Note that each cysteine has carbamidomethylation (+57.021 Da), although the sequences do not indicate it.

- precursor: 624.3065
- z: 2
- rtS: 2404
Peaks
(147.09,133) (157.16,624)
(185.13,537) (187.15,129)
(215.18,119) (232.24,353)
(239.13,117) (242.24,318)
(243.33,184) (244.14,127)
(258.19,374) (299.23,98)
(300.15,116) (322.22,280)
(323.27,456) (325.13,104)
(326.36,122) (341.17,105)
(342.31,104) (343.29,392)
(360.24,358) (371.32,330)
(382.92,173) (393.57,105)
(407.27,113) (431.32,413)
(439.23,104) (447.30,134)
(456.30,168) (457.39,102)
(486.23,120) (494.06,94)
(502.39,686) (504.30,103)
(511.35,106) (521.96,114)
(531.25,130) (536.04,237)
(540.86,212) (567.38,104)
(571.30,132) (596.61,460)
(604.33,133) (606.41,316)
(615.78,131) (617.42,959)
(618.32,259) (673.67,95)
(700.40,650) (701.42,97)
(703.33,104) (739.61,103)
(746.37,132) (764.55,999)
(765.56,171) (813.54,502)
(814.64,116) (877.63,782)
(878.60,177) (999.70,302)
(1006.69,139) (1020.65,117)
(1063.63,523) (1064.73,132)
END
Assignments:
y2 232.24
y3 360.24
y4 431.32
y5 502.39
y6 617.42
y7 764.55
y7(2+) 382.92
y8 877.63
y9 1006.69
y10 1063.63
b2 185.13
b3 242.24
b4 371.32
b7 746.37
y2-NH3 215.18
a5 456.30
a2 or y1-H2O 157.16
a4 or y3-NH3 343.29
y6 isotope 618.32
y7 isotope 765.56
y8 isotope 878.60
y10 isotope 1064.73
Candidate peptides:
#1 LAGEIM(ox)DAAQGR | 0.99
Modified residues: oxidation on M6; Chemical formula: C50H86N16O19S; Precursor mass error: +0.7 ppm; Cleavages seen: 9 of 11; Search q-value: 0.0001; Source protein: Small ribosomal subunit protein uS7 (rpsG, Q9RXK6); Position in protein: 120-131; Residues the ladder does not order: L1-A2, G11-R12

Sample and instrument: The proteins underwent trypsin digestion. Which fragmentation method? HCD. The fragment scans are low resolution (about ±0.5 m/z).